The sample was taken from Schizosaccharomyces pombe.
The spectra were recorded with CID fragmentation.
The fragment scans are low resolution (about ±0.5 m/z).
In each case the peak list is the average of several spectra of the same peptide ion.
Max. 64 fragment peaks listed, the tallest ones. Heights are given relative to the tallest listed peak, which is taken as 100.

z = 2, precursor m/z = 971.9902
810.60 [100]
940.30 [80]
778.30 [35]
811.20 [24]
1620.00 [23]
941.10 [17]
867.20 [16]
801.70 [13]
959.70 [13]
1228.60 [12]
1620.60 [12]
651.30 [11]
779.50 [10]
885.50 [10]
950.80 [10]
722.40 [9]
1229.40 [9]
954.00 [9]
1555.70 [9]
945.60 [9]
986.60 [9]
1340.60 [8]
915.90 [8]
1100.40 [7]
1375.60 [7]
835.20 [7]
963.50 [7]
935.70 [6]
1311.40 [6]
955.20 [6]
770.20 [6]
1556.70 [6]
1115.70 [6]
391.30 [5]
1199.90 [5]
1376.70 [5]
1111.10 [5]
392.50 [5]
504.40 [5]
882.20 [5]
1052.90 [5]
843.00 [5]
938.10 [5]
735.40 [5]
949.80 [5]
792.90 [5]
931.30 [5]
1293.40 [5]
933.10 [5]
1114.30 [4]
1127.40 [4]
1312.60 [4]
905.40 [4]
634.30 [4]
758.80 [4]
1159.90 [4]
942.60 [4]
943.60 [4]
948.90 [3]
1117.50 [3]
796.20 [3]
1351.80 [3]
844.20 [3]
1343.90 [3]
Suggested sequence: LPIPFM[+15.9949]NQTYAFLESR (99%)
Mods: oxidation on M6
Chemical formula: C90H135N21O25S
Calculated monoisotopic mass: 1941.9659 Da
Matched intensity: 31%
Protein match: Small ribosomal subunit protein uS4m (nam9, O60063)
Protein's organism: Schizosaccharomyces pombe
Order not fixed by the main ion series: L1-P2, P4-F5, N7-Q8, E14-R16
Annotation:
y3: 391.30
y4: 504.40
y5-NH3: 634.30
y5: 651.30
y6: 722.40
y13²⁺: 810.60
y14²⁺: 867.20
y7: 885.50
y8: 986.60
y10: 1228.60
y10 M+1: 1229.40
y11: 1375.60
y11 M+1: 1376.70